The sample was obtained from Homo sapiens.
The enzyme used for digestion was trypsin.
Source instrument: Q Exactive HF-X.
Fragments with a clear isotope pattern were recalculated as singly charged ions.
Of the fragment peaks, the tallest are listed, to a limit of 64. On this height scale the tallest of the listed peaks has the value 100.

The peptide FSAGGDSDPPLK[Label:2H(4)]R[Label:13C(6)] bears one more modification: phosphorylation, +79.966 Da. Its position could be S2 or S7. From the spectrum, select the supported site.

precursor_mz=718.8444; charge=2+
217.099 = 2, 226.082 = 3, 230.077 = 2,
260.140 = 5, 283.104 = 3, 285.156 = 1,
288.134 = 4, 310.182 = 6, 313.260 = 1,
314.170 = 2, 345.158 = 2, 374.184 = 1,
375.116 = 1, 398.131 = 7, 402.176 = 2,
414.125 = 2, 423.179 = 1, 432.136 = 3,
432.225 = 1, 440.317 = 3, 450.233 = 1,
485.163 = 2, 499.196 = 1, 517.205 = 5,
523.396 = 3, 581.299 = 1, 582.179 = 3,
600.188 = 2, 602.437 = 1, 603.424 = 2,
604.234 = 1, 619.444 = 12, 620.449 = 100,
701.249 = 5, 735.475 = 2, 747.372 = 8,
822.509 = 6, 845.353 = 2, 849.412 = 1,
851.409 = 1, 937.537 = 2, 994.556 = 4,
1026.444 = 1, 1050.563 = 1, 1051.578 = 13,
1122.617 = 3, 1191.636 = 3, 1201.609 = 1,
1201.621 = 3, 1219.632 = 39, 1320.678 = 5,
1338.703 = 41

The modified residue is S2: FS[Phospho]AGGDSDPPLK[Label:2H(4)]R[Label:13C(6)]. Evidence: y_7 at 822.509, y_9 at 994.556 and y_10 at 1051.578. Fits S2. Does not fit S7.

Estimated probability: 0.99
Fragment annotation:
313.260  y_2
523.396  y_4
620.449  y_5
735.475  y_6
822.509  y_7
937.537  y_8
994.556  y_9
1051.578  y_10
1122.617  y_11
603.424  y_5-NH3
1191.636  y_12-H3PO4
217.099  b_2-H3PO4
288.134  b_3-H3PO4
345.158  b_4-H3PO4
402.176  b_5-H3PO4
517.205  b_6-H3PO4
604.234  b_7-H3PO4
1026.444  b_11-H3PO4
230.077  int(GGD)
375.116  int(GDSD)
440.317  int(PPLK[Label:2H(4)])